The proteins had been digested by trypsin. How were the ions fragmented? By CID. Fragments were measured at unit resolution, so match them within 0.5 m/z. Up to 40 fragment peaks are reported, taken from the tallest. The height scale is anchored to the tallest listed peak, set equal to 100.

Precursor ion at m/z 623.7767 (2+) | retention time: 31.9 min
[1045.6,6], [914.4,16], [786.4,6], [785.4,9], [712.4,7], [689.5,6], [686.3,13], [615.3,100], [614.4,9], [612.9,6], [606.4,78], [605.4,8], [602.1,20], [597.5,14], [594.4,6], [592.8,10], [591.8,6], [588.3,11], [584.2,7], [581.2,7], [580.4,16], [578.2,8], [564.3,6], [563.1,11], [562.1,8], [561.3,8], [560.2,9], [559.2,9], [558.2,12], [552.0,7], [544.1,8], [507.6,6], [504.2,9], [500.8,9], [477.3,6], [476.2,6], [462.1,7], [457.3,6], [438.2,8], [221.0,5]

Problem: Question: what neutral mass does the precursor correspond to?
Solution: 1245.539 Da = 2 × (m/z − 1.00728).

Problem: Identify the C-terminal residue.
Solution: It is lysine (K).

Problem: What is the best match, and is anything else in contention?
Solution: SNMEVQTYM[+15.9949]K [near certain, 99%]

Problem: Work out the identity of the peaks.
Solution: 914.4 is y_7+, 580.4 is y_9++, 686.3 is y_5+, 558.2 is y_4+, 785.4 is y_6+, 544.1 is b_5-NH3+, 462.1 is b_4+, 457.3 is y_3+, 1045.6 is y_8+, 689.5 is b_6+